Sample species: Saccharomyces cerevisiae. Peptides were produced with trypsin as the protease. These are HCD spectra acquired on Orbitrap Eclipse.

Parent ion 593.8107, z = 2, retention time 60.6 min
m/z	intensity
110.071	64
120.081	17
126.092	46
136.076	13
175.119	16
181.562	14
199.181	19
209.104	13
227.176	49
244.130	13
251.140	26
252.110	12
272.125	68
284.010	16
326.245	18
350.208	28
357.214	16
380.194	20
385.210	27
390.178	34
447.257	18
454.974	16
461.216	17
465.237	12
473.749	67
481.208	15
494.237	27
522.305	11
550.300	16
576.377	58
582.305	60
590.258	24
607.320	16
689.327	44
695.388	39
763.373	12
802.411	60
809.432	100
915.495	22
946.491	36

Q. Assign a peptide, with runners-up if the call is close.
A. GDVILVEAHSF [0.99]

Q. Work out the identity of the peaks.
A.
- b3, 272.125
- Imm-H, 110.071
- y7, 802.411
- y6, 689.327
- y3, 390.178
- b4, 385.210
- y5, 590.258
- y8, 915.495
- internal VIL, 326.245
- y4, 461.216
- Imm-F, 120.081
- a4, 357.214
- a3, 244.130

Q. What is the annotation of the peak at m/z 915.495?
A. The peak at m/z 915.495 comes from y8, that is, the last 8 residues (ILVEAHSF), charge 1+.

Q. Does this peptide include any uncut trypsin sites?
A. There are none.

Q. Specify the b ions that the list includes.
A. b3 and b4.

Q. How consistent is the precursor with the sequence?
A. A theoretical m/z of 593.8088 puts the error at +3.2 ppm.